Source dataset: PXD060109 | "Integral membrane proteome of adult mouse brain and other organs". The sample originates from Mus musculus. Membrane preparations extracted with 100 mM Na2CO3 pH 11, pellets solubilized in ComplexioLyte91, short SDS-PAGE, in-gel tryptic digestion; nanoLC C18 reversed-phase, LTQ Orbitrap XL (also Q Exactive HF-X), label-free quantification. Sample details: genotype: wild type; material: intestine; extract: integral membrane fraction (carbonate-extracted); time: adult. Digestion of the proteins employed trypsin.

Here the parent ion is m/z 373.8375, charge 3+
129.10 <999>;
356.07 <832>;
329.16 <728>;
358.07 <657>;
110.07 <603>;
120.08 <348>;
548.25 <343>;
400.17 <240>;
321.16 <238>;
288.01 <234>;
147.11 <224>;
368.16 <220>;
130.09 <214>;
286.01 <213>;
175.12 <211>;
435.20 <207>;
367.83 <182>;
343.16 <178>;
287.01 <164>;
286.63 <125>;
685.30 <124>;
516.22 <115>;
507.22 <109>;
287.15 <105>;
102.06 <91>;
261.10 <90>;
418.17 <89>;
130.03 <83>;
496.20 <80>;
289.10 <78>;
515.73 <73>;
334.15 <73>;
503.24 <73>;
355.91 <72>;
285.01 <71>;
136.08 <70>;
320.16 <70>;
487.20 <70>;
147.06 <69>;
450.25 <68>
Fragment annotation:
129.10 y1-H2O
110.07 immonium H
120.08 immonium F
548.25 b4
400.17 b6^2
321.16 y2
147.11 y1
368.16 parent-NH3^3
130.09 y1-NH3
435.20 y3
367.83 parent-H2O^3
343.16 b5^2
286.63 y4^2
685.30 b5
287.15 b2-NH3
102.06 immonium E
261.10 internal NC(pam)-CO
418.17 y3-NH3
289.10 internal NC(pam)
334.15 b5-H2O^2
487.20 b7^2
Best match: FREDHNC(pam)K
Match confidence: highly likely, 90%
Elemental formula: C46H70N16O15S; Calculated monoisotopic mass: 1118.4927 Da; Protein: N-acetylgalactosaminyltransferase 7 (Galnt7, Q80VA0); Residues: 501-508; Species: Mus musculus; Order taken from the database: F1-D4